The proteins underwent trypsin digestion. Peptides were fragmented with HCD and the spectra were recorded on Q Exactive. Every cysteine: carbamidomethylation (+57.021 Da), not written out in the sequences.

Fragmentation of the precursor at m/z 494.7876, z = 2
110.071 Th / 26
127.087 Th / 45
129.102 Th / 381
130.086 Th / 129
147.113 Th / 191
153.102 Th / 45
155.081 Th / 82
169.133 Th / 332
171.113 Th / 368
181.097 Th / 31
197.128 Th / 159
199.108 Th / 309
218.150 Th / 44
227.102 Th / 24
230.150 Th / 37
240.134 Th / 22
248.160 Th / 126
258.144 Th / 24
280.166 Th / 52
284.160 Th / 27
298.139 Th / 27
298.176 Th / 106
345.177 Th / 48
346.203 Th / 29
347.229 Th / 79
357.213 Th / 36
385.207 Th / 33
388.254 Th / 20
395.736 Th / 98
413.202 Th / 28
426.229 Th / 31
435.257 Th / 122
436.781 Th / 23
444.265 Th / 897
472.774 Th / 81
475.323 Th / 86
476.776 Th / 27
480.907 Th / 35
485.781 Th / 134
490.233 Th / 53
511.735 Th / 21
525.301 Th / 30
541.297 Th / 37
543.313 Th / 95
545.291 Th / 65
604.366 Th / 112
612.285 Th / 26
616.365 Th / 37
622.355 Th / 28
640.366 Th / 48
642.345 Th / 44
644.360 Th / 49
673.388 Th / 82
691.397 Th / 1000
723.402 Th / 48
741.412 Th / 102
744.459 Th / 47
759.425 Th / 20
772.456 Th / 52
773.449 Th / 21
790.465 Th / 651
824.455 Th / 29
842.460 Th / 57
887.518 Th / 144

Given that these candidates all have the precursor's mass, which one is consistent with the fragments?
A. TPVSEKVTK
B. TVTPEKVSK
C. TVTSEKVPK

Candidate A. Matched ions (b and y): 17 for A, 4 for B and 4 for C.

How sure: 99%
Peak identities: 147.113: y1 | 248.160: y2 | 347.229: y3 | 475.323: y4 | 604.366: y5 | 691.397: y6 | 346.203: y6^2 | 790.465: y7 | 395.736: y7^2 | 887.518: y8 | 444.265: y8^2 | 199.108: b2 | 298.176: b3 | 385.207: b4 | 642.345: b6 | 741.412: b7 | 842.460: b8 | 129.102: y1-H2O | 130.086: y1-NH3 | 230.150: y2-H2O | 673.388: y6-H2O | 772.456: y7-H2O | 435.257: y8-H2O^2 | 181.097: b2-H2O | 280.166: b3-H2O | 723.402: b7-H2O | 824.455: b8-H2O | 171.113: a2 | 357.213: a4 | 485.781: prec-H2O^2 | 169.133: internal-PV-CO | 197.128: internal-PV | 240.134: internal-EK-H2O | 258.144: internal-EK | 284.160: internal-PVS | 345.177: internal-SEK | 413.202: internal-PVSE | 541.297: internal-PVSEK | 640.366: internal-PVSEKV